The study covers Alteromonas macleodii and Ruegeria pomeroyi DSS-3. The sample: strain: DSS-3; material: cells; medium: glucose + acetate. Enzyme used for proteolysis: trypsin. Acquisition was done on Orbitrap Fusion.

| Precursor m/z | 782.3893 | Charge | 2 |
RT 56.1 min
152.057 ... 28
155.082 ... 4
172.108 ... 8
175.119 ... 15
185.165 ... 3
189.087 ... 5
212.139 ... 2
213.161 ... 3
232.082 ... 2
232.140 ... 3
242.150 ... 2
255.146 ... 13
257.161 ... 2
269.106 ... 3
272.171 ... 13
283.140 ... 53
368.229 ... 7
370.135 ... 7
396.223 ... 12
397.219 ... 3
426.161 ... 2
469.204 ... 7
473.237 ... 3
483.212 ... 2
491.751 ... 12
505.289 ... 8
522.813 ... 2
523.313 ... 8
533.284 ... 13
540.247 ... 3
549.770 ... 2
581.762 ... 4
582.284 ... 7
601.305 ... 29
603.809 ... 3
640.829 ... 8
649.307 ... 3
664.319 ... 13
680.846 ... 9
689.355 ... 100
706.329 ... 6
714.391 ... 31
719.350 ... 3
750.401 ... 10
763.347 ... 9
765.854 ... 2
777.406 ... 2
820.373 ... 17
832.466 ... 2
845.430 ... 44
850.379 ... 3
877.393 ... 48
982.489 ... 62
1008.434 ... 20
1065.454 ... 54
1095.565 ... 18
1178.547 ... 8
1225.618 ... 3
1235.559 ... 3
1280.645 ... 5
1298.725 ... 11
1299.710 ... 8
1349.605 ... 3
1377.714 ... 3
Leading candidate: ADPGQLHMISNQPR (very high, 99%)
Calculated monoisotopic mass: 1562.7624 Da
Precursor error: +1.1 ppm
Matched intensity: 61%
Backbone bonds with an ion: 9 of 13
Protein: Oxidoreductase, molybdopterin-binding protein (SPO2389, Q5LQU6)
Location: 630-643
Peak assignments: 175.12: y1, 272.17: y2, 601.31: y5, 714.39: y6, 845.43: y7, 982.49: y8, 491.75: y8++, 1095.57: y9, 1280.65: y11, 640.83: y11++, 1377.71: y12, 689.36: y12++, 469.20: b5, 582.28: b6, 719.35: b7, 850.38: b8, 255.15: y2-NH3, 603.81: y10-NH3++, 680.85: y12-NH3++, 473.24: b9-H2O++, 155.08: int(PG), 242.15: int(QL), 269.11: int(HM), 283.14: int(PGQ), 396.22: int(PGQL), 533.28: int(PGQLH), 664.32: int(PGQLHM)
Apparently also in the isolation window: SEGGGLGMGGGGGGAMTGR (2+), giving 232.14: y2, 649.31: y7, 706.33: y8, 763.35: y9, 820.37: y10, 877.39: y11, 1008.43: y12, 1065.45: y13, 1178.55: y14, 1235.56: y15, 1349.61: y17